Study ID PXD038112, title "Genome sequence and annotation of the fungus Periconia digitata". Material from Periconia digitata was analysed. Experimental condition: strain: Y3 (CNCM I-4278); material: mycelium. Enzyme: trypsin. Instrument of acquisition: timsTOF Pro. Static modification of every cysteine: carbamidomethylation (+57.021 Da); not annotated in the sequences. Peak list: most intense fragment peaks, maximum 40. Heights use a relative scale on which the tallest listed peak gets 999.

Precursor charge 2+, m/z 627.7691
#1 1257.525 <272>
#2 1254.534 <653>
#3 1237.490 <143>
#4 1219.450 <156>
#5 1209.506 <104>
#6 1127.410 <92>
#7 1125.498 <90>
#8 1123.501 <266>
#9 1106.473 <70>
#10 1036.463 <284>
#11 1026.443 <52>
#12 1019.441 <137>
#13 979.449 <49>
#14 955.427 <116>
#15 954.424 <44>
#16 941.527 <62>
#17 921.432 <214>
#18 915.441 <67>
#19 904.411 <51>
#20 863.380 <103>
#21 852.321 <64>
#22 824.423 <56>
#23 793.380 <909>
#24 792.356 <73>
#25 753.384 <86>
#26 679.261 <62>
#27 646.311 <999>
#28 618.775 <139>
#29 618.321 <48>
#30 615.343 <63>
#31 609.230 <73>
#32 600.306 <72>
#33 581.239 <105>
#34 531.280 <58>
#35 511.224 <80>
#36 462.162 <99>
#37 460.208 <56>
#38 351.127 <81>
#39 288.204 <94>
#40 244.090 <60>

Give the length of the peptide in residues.
11 amino acid residues.

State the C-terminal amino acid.
Arginine (R).

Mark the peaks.
288.204 = y2, 531.280 = y5, 646.311 = y6, 793.380 = y7, 921.432 = y8, 1036.463 = y9, 1123.501 = y10, 462.162 = b4, 609.230 = b5, 852.321 = b8, 904.411 = y8-NH3, 1019.441 = y9-NH3, 1106.473 = y10-NH3, 581.239 = a5, 618.775 = prec-H2O 2+, 1254.534 = prec, 244.090 = internal-DQ

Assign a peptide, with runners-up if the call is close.
MSDQFN[Deamidated]GADLR [very high, 98%]

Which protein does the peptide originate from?
AAA+ ATPase domain-containing protein (PDIGIT_LOCUS14798, A0A9W4XRI9), residues 338 to 348.

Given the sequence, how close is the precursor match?
The theoretical m/z is 627.7746, which gives an error of -8.8 ppm.

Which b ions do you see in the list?
b4, b5 and b8.